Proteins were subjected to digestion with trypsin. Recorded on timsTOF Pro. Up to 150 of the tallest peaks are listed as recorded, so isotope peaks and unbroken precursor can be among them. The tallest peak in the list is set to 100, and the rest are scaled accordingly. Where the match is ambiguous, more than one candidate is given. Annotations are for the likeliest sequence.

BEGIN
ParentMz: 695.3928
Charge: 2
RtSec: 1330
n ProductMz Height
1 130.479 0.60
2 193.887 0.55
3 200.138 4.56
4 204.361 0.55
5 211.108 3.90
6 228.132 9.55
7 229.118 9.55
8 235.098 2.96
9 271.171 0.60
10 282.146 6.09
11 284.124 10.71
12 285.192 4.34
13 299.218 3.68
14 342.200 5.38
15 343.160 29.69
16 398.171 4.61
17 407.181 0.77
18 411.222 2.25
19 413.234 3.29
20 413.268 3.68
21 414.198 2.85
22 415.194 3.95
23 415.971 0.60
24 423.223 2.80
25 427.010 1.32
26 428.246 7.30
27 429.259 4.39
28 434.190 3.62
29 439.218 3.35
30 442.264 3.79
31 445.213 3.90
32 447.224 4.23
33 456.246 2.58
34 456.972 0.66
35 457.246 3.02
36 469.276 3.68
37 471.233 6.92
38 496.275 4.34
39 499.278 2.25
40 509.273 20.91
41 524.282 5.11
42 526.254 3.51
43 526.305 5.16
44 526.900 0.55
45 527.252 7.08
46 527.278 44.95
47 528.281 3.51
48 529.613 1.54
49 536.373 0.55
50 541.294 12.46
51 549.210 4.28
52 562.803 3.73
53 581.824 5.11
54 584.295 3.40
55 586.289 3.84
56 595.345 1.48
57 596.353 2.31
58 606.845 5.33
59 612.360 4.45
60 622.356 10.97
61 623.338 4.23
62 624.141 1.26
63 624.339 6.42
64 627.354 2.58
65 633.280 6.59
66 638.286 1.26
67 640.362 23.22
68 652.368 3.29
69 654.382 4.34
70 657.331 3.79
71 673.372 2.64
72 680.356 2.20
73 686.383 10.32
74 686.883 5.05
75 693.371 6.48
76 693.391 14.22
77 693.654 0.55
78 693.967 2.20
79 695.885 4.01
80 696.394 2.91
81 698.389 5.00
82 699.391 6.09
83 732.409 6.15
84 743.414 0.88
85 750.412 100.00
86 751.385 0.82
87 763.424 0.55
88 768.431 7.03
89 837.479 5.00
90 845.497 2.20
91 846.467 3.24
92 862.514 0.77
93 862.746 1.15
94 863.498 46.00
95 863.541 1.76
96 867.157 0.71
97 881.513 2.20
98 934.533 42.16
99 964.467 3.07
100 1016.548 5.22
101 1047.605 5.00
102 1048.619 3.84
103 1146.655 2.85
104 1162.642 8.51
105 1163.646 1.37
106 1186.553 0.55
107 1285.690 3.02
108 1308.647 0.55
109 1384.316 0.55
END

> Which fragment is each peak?
a2: 200.138
b2-NH3: 211.108
b2: 228.132
int(LD): 229.118
int(LDI): 342.200
b3: 343.160
a4: 428.246
b4-NH3: 439.218
b4: 456.246
y4: 509.273
b5: 527.278
b5 iso1: 528.281
y11^2+: 581.824
y5: 622.356
b6-NH3: 623.338
b6: 640.362
b7-NH3: 680.356
p-H2O^2+: 686.383
p-H2O^2+ iso1: 686.883
y6: 693.391
y7-H2O: 732.409
y7: 750.412
b8-NH3: 751.385
b8: 768.431
y8-H2O: 845.497
y8-NH3: 846.467
y8: 863.498
b9: 881.513
y9: 934.533
y10: 1047.605
y11: 1162.642
y11 iso1: 1163.646

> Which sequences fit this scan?
NLDIALGAINTFK (almost certain, 99%)

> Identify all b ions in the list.
b2, b3, b4, b5, b6, b8 and b9.

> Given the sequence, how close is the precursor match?
+3.4 ppm, based on a calculated m/z of 695.3905.

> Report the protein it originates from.
Protein translocation protein SEC63 (SEC63, P14906), residues 345 to 357.

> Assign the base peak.
m/z 750.412 = y7; the last 7 residues (GAINTFK), charge 1+.